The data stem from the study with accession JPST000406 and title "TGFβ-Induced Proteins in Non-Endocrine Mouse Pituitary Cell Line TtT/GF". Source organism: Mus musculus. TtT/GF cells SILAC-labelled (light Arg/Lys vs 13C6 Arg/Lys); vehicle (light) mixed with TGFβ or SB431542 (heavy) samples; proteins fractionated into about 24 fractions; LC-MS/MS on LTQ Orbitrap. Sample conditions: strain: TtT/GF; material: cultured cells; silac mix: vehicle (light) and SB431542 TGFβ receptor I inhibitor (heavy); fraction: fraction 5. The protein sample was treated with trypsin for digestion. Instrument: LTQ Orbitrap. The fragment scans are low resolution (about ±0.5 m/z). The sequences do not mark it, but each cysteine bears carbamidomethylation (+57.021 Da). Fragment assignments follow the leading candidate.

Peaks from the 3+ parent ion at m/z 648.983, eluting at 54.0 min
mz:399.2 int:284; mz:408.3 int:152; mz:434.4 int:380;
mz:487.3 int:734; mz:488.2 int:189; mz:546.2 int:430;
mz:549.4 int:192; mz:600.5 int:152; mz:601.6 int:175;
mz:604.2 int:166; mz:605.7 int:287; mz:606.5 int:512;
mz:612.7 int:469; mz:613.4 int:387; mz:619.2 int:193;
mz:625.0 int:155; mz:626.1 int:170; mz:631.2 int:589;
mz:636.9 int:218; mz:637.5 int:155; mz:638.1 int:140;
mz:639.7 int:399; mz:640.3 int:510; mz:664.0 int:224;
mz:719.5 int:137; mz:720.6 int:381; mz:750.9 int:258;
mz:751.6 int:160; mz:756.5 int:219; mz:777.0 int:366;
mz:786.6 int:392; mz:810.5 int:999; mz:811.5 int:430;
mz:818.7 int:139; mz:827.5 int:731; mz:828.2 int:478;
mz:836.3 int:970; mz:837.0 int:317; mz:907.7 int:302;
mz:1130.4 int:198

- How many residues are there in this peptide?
  The peptide has 16 residues.

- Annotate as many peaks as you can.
  408.3 = y(7)^2; 434.4 = y(4); 549.4 = y(5); 606.5 = y(10)^2; 619.2 = b(5); 664.0 = y(11)^2; 720.6 = y(12)^2; 756.5 = b(12)^2; 777.0 = y(13)^2; 818.7 = y(14)-H2O^2; 827.5 = y(14)^2; 907.7 = y(15)^2; 1130.4 = b(9)

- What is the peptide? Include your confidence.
  MCTLIDK(+6.02)FDEHDGPVR(+6.02), near certain, 99%

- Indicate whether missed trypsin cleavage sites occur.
  No, none.

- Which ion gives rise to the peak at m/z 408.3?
  m/z 408.3 represents y(7)^2, namely the last 7 residues (EHDGPVR), charge 2+.

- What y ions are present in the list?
  y4, y5, y7, y10, y11, y12, y13, y14 and y15.

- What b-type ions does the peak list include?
  b5, b9 and b12.